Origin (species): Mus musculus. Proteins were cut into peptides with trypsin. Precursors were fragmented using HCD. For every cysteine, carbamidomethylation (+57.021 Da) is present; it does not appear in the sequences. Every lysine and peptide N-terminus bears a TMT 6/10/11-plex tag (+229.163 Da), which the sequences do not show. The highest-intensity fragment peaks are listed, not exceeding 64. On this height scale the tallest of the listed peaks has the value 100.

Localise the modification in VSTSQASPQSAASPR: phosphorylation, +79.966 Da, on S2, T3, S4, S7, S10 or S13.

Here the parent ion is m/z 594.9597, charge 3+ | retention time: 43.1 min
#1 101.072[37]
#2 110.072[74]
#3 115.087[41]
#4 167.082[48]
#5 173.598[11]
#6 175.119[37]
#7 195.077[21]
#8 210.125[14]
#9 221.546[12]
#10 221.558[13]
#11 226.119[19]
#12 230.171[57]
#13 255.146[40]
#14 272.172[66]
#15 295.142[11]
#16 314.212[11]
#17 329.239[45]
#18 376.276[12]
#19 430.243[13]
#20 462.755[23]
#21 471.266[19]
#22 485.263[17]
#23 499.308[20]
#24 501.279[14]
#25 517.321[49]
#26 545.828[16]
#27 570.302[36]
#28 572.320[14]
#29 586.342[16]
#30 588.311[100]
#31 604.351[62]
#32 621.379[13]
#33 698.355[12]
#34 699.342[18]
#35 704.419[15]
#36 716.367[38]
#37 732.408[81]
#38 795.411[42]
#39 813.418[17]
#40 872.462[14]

Localization to S7 is in line with b4 at 604.351 and b5 at 732.408; localization to S4 is not. The site that agrees with y6 at 588.311, y7 at 716.367 and y8 at 813.418 is S7 and not S10. Localization to S7 is in line with b3 at 517.321, b4 at 604.351 and b5 at 732.408; localization to T3 is not. The modification sits at S7, so the peptide is VSTSQAS(ph)PQSAASPR.

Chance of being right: 99%
Ion assignments:
m/z 101.072: imm(Q)
m/z 175.119: y1
m/z 226.119: int(PQ)
m/z 230.171: tag ion
m/z 255.146: y2-NH3
m/z 272.172: y2
m/z 329.239: b1
m/z 430.243: y4
m/z 499.308: b3-H2O
m/z 501.279: y5
m/z 517.321: b3
m/z 570.302: y6-H2O
m/z 586.342: b4-H2O
m/z 588.311: y6
m/z 604.351: b4
m/z 698.355: y7-H2O
m/z 699.342: y7-NH3
m/z 704.419: a5
m/z 716.367: y7
m/z 732.408: b5
m/z 795.411: y8-H2O
m/z 813.418: y8
m/z 872.462: b7-H3PO4